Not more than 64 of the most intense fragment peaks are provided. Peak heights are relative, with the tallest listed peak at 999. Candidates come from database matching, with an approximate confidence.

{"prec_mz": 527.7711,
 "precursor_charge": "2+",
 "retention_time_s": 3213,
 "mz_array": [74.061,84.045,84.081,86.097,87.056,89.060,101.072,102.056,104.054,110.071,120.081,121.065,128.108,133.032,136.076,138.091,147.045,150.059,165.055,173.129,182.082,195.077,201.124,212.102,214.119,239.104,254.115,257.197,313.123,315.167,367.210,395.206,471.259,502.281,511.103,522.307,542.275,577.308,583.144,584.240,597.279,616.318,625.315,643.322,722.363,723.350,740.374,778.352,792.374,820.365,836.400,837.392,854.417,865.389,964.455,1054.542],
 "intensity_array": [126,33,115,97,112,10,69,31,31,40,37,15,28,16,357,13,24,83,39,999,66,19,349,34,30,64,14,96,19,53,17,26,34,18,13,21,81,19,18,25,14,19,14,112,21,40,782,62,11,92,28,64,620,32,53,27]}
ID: TVNPTFRGY (0.99)
Molecular formula: C48H71N13O14
Monoisotopic mass: 1053.5243 Da
Error: +3.1 ppm
Share of listed intensity explained: 77%
Backbone bonds with an ion: 7 of 8
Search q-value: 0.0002
Protein match: Ubiquitin carboxyl-terminal hydrolase 33 (USP33, Q8TEY7)
Taxon: Homo sapiens
Neutral mass: 1053.528 Da
Annotation:
ion	m/z
y1+	182.082
y2+	239.104
y3+	395.206
y4+	542.275
y5+	643.322
y6+	740.374
y7+	854.417
b2+	201.124
b3+	315.167
y5-H2O+	625.315
y6-H2O+	722.363
y6-NH3+	723.350
y7-H2O+	836.400
y7-NH3+	837.392
a1+	74.061
a2+	173.129
precursor+	1054.542
internal NP	212.102
internal VN	214.119
internal PTFR	502.281
immonium N	87.056
immonium F	120.081
immonium Y	136.076

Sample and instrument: The sample was obtained from Homo sapiens. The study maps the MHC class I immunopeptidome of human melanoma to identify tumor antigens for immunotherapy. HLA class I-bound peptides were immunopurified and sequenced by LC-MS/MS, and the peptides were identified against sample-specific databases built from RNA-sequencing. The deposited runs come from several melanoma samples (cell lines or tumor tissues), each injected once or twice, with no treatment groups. Sample conditions: extract: MHC class I immunoprecipitated peptides. Was there a digestion step? No, the peptides were measured without protease treatment. These spectra were measured on orbitrap.